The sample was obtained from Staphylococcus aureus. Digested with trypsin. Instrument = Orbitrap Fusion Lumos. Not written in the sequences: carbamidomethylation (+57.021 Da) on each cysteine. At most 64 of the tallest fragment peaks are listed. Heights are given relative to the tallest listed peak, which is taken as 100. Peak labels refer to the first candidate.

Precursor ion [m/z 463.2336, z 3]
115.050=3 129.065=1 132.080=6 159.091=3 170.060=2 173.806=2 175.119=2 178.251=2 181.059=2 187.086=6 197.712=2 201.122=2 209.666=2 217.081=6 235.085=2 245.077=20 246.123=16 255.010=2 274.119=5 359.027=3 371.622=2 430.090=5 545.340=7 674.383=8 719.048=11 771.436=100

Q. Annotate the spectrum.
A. y1 175.119 | y4 545.340 | y5 674.383 | y6 771.436 | b2 274.119 | a2 246.123 | int(DE-28) 217.081 | int(DE) 245.077 | immonium W 159.091

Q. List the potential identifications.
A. SWDEVPEEIKR
Probability: 98%

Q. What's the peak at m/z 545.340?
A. You are looking at y4 at m/z 545.340, which corresponds to the last 4 residues (EIKR), charge 1+.

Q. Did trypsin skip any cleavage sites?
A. The chain stayed uncut after K10, which makes 1.